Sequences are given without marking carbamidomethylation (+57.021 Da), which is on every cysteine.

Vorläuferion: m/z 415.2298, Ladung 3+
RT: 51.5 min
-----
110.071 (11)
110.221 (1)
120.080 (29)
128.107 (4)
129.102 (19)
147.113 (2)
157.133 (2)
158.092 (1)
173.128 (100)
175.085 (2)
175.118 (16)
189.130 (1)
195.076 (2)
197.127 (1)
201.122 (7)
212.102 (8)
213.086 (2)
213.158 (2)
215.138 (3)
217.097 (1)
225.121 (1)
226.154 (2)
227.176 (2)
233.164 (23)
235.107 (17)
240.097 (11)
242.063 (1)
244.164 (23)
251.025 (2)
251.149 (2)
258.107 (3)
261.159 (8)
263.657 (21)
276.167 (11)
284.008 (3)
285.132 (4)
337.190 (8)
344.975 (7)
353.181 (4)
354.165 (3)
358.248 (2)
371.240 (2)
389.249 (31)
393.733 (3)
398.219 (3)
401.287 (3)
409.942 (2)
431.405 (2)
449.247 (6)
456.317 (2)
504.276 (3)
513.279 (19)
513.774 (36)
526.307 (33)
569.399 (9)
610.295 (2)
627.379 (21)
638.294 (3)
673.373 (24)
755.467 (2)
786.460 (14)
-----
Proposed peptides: {"SLQELFHLTR": "99%"}
Molecular formula: C56H90N16O16 | Calculated mass: 1242.6721 Da | Mass error: -3.6 ppm | Bond coverage: 7 of 9 | Protein match: RNA polymerase II-associated protein 1 (RPAP1, Q9BWH6) | Location: 391-400 | Protein's organism: Homo sapiens | Stretches of unproven order: S1-L2, Q3-E4
Peak labels: 175.118 [y(1)+ +R] | 276.167 [y(2)+ +T] | 389.249 [y(3)+ +L] | 526.307 [y(4)+ +H] | 263.657 [y(4)++] | 673.373 [y(5)+ +F] | 337.190 [y(5)++] | 786.460 [y(6)+ +L] | 393.733 [y(6)++] | 201.122 [b(2)+ +SL] | 158.092 [y(1)-NH3+] | 371.240 [y(3)-H2O+] | 449.247 [y(7)-H2O++] | 513.279 [y(8)-H2O++] | 513.774 [y(8)-NH3++] | 173.128 [a(2)+] | 197.127 [internal-LT-H2O] | 215.138 [internal-LT] | 233.164 [internal-LF-CO] | 240.097 [internal-QE-H2O] | 251.149 [internal-HL] | 258.107 [internal-QE] | 261.159 [internal-LF] | 285.132 [internal-FH] | 398.219 [internal-LFH] | 110.071 [Imm-H] | 120.080 [Imm-F]

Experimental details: Sample organism: Homo sapiens. The spectra were recorded with HCD fragmentation.